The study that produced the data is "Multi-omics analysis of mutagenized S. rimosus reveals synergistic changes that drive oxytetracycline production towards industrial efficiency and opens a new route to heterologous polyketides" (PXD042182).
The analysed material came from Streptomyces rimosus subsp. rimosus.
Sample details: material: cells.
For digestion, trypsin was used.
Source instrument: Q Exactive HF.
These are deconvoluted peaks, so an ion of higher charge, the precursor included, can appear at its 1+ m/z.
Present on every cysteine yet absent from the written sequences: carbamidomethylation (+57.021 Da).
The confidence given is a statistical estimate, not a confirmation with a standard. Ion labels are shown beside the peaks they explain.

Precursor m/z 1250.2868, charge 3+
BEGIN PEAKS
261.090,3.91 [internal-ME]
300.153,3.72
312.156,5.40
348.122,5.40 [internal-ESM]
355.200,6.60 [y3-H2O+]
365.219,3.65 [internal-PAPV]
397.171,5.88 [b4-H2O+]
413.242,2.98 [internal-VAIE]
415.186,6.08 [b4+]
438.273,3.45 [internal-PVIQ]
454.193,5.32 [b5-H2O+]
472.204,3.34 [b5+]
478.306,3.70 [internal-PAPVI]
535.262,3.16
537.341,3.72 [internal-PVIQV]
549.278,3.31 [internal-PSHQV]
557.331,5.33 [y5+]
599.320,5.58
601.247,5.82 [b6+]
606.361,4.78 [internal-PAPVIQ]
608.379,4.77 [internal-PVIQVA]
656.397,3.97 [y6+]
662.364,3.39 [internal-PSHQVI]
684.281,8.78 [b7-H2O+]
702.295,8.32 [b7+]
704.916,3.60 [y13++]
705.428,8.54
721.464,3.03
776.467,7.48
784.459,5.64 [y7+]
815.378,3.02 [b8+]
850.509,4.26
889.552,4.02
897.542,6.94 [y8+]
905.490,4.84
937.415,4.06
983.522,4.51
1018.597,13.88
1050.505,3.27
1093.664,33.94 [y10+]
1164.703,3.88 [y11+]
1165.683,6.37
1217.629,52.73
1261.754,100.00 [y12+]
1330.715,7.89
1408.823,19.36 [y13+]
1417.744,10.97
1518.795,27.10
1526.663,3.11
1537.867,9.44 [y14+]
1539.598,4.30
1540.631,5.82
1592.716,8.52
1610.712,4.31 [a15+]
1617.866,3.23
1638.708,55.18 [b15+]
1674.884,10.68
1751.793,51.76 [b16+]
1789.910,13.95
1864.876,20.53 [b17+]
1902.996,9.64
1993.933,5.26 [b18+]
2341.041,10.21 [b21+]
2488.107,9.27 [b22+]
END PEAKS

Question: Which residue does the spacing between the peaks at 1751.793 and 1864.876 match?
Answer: Here the gap is 113.083, a match for leucine or isoleucine (L/I) with its residue mass of 113.084.

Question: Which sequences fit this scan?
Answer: (pyro)-QTTTGETLCDPSHQVILESMEFPAPVIQVAIEPK
Chance of being right: 99%

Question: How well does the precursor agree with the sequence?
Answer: Since the calculated m/z is 1250.2865, the error works out to +0.3 ppm.